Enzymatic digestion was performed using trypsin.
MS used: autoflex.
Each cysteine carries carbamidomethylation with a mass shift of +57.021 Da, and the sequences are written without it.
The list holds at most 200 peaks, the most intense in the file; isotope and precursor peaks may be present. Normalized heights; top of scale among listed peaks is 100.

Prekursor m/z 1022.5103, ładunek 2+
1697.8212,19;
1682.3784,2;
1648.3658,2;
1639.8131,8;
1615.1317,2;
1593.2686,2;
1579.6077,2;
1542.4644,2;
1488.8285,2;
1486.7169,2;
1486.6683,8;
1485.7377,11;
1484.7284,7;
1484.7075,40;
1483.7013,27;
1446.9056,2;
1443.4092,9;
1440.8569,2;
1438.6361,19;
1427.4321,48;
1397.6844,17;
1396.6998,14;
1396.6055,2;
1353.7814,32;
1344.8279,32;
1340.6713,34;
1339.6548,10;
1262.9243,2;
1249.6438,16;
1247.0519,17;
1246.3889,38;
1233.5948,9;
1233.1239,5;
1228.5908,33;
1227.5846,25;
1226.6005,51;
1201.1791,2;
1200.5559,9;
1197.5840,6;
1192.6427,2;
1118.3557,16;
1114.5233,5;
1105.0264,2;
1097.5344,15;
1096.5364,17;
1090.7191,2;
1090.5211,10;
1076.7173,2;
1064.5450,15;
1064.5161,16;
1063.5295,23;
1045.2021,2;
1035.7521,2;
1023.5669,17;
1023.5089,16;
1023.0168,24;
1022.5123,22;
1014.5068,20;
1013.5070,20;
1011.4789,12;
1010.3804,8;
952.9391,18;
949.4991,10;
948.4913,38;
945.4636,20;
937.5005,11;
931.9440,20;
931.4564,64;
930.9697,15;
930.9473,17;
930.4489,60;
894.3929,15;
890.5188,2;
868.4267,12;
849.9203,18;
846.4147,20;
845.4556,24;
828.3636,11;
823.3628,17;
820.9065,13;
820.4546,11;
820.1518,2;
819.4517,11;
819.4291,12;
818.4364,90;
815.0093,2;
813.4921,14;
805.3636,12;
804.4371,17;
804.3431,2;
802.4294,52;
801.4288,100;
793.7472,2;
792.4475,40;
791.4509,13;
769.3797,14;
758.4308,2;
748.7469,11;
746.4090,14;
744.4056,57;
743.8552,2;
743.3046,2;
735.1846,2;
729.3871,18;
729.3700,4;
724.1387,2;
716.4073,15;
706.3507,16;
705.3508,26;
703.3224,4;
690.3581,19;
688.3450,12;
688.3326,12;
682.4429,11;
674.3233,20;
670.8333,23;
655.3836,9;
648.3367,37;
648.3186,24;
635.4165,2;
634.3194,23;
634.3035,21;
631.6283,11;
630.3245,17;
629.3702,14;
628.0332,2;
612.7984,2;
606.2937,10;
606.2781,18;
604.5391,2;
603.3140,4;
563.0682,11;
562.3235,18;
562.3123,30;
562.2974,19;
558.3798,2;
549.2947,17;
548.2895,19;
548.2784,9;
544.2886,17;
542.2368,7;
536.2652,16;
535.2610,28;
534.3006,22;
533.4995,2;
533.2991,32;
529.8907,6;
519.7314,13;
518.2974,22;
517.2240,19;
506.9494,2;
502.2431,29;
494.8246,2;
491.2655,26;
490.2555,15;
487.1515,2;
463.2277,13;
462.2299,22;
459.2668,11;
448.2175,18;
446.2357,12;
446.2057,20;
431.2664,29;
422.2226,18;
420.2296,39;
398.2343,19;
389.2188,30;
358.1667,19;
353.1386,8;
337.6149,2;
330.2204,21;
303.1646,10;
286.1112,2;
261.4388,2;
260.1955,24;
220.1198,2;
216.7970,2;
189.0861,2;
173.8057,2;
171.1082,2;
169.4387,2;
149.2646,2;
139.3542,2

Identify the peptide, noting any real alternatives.
AIYGGVSGLYDFGPVGCALK (prob. 98%)

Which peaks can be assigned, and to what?
260.1955 y2
462.2299 b5
491.2655 y4
548.2895 y5
630.3245 b7-H2O
648.3367 b7
705.3508 b8
706.3507 b8 M+1
744.4056 y7
801.4288 y8
802.4294 y8 M+1
818.4364 b9
930.4489 y18++
930.9473 y18++ M+1
931.4564 y9-NH3
948.4913 y9
949.4991 y9 M+1
1013.5070 precursor-H2O++
1022.5123 precursor++
1023.0168 precursor++ M+1
1063.5295 y10
1096.5364 b11
1097.5344 b11 M+1
1226.6005 y11
1339.6548 y12
1396.6998 y13
1397.6844 b14
1483.7013 y14
1484.7075 y14 M+1
1639.8131 y16

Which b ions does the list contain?
b5, b7, b8, b9, b11 and b14.